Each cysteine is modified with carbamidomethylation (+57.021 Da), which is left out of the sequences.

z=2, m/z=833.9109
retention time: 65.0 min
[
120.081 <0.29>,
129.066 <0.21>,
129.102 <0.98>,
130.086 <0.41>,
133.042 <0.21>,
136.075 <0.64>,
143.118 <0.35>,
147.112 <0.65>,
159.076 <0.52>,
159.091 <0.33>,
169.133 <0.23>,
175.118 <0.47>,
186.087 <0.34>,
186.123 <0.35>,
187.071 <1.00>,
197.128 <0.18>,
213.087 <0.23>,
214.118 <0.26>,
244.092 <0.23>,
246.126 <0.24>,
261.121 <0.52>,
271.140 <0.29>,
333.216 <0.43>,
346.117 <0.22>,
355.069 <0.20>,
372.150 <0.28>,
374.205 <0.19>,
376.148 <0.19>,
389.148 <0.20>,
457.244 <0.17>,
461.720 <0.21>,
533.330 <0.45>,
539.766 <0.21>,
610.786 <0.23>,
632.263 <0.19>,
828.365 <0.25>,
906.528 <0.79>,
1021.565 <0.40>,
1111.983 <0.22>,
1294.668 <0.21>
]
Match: DAGQCIDPYITVSVK picked at isotope +1 (90%)
PTMs: only the fixed ones
Elemental formula: C72H116N18O25S
Cleavages seen: 7 of 14
Protein's organism: Homo sapiens
Neutral mass: 1665.807 Da (M+1 peak)
Residues the ladder does not order: D1-A2, C5-D7, P8-I10, T11-V12, S13-V14
Peak identities:
m/z 147.112: y1
m/z 333.216: y3
m/z 533.330: y5
m/z 906.528: y8
m/z 1294.668: y11
m/z 187.071: b2
m/z 244.092: b3
m/z 372.150: b4
m/z 129.102: y1-H2O
m/z 130.086: y1-NH3
m/z 159.076: a2
m/z 129.066: internal AG
m/z 186.087: internal GQ
m/z 213.087: internal DP
m/z 261.121: internal PY
m/z 346.117: internal GQC
m/z 374.205: internal PYI
m/z 376.148: internal DPY
m/z 389.148: internal CID
m/z 133.042: immonium C(cam)
m/z 136.075: immonium Y

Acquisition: Material from Homo sapiens was analysed. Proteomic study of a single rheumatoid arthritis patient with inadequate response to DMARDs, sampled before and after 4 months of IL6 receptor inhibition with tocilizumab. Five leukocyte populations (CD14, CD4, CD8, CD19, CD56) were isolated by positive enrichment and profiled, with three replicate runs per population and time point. Recorded for this sample: clinical group: rheumatoid arthritis; material: CD8+ T cells; treatment: tocilizumab; time: 4 months; method: LC-MS/MS Q Exactive. Proteins were proteolysed with trypsin. Fragmented by HCD.